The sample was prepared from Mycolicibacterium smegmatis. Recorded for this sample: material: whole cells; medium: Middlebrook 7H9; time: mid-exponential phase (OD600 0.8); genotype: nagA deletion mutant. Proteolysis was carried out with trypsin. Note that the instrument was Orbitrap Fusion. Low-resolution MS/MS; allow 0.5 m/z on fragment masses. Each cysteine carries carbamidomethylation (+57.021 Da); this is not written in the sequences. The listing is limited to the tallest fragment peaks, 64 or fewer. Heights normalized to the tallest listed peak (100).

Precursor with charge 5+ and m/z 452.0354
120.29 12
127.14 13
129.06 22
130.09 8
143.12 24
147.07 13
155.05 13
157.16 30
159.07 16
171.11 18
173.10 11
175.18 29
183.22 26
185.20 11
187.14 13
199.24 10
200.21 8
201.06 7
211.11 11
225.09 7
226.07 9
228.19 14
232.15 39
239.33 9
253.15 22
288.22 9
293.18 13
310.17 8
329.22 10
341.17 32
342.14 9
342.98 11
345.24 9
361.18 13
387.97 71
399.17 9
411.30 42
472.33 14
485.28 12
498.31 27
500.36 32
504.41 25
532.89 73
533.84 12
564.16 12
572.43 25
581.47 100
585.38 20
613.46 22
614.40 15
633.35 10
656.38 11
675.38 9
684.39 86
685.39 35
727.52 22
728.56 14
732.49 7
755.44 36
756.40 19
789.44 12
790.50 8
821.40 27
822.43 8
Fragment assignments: 175.18 is y1, 232.15 is y2, 361.18 is y3, 498.31 is y4, 684.39 is y6, 821.40 is y7, 411.30 is y7²⁺, 504.41 is y9²⁺, 532.89 is y10²⁺, 581.47 is y11²⁺, 387.97 is y11³⁺, 500.36 is b4, 613.46 is b5, 755.44 is b7, 157.16 is y1-H2O, 472.33 is a4, 727.52 is a7, 342.98 is b6²⁺ or y6²⁺, 685.39 is y6+i, 756.40 is b7+i
Top candidate: IRETIAALGGLPGADHGEHEGR
ID confidence: 0.99
Formula: C95H154N32O32; Mass error: -0.0 ppm; Bond coverage: 12 of 21; Source protein: FHA domain containing protein (MSMEI_1595, I7FGU0); Position in protein: 143-164; Species: Mycolicibacterium smegmatis; Order not shown by the fragments: I1-T4, L8-L11, A14-D15, G17-E18